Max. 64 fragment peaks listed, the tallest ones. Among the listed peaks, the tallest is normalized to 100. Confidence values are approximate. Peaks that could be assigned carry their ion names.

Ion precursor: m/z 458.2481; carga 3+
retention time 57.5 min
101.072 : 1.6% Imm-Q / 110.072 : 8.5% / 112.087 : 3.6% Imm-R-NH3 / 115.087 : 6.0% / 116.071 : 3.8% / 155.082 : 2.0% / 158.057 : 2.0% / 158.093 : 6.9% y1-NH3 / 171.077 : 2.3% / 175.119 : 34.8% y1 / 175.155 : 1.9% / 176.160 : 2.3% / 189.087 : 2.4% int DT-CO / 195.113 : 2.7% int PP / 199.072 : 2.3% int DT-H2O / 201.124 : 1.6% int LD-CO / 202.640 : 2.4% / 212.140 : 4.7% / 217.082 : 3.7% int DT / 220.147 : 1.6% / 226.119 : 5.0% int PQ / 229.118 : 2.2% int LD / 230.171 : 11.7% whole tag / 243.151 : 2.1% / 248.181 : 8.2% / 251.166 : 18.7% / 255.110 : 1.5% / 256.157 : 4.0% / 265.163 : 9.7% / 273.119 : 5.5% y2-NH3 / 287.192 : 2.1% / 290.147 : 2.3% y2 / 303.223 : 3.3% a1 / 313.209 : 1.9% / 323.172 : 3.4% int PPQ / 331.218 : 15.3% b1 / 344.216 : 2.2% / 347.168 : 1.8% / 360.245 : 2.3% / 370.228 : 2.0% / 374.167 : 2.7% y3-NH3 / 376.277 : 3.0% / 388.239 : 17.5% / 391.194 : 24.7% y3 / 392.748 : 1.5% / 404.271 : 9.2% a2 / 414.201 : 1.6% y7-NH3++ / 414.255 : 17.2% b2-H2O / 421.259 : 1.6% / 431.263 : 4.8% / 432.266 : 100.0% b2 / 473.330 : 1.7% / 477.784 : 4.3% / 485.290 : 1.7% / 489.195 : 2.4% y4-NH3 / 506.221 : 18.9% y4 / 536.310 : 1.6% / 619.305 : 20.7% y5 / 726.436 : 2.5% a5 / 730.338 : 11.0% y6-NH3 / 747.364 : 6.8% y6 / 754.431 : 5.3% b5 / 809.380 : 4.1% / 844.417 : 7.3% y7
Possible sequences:
1) (tmt)-TTPPQLDTDR, 99%
Chemical formula: C55[13C]4H98N15[15N]O21
Explained intensity: 71%
Bond coverage: 9 of 9
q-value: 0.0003
Order taken from the database: none

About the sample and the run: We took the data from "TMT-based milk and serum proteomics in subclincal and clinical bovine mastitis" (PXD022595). Sample organism: Bos taurus. Naturally occurring bovine mastitis was studied by quantifying milk and serum proteome changes in healthy cows, cows with subclinical mastitis and cows with clinical mastitis. Samples from individual cows were TMT sixplex labelled together with a pooled internal standard and analysed by shotgun LC-MS/MS; these runs are the serum sets. Experimental condition: material: serum. The digesting enzyme was trypsin. Run on Q Exactive.